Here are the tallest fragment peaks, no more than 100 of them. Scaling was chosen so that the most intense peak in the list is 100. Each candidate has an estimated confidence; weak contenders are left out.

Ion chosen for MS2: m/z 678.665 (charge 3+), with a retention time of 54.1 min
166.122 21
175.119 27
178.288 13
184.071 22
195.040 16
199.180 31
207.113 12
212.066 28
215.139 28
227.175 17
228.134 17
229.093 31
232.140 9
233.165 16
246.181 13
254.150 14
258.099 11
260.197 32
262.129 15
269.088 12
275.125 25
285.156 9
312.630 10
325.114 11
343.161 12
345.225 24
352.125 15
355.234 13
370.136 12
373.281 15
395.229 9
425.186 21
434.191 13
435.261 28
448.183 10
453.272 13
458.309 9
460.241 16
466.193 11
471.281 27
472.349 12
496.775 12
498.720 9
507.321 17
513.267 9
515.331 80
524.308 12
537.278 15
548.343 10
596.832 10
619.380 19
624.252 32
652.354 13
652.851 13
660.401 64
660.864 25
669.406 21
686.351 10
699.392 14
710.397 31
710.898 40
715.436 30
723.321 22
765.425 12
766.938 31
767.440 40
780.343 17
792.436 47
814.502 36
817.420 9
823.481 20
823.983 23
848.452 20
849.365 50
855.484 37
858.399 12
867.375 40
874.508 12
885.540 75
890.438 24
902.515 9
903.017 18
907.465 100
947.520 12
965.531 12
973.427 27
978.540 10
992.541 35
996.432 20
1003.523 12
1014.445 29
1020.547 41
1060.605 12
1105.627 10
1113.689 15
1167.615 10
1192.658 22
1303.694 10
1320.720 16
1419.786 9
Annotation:
- 907.465: y8
- 515.331: y5
- 849.365: b8-H2O
- 792.436: y7
- 1020.547: y9
- 867.375: b8
- 624.252: b5
- 1014.445: b9
- 175.119: y1
- 275.125: b2
- 890.438: y8-NH3
- 345.225: y3
- 723.321: b6
- 425.186: b8-H2O²⁺
- 996.432: b9-H2O
- 780.343: b7
- 434.191: b8²⁺
- 343.161: LDN internal
- 1003.523: y9-NH3
- 1167.615: y10
- 312.630: b5²⁺
- 498.720: b9-H2O²⁺
- 458.309: y4
Sequence: HHAYDVGSFLDNYGIAVR, 99%
Modifications: none
Share of listed intensity explained: 32%
Bond coverage: 12 of 17
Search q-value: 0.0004
From protein: Cysteine desulfurase (sufS, Q7ADI4)
Position in protein: 342-359
Organism: Escherichia coli

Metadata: Species of origin: Escherichia coli. Anti-FLAG pulldown with TEV elution; sulfo-SDA crosslinking (50-1000 µM) with UV stimulation at 365 nm; LysC/trypsin digestion; Superdex peptide SEC fractionation; nanoLC on 50 cm EASY-Spray C18; Orbitrap Fusion Lumos DDA with HCD; xiSEARCH. Proteolytic enzyme: trypsin. Tandem mass spectra were obtained on Orbitrap Fusion Lumos.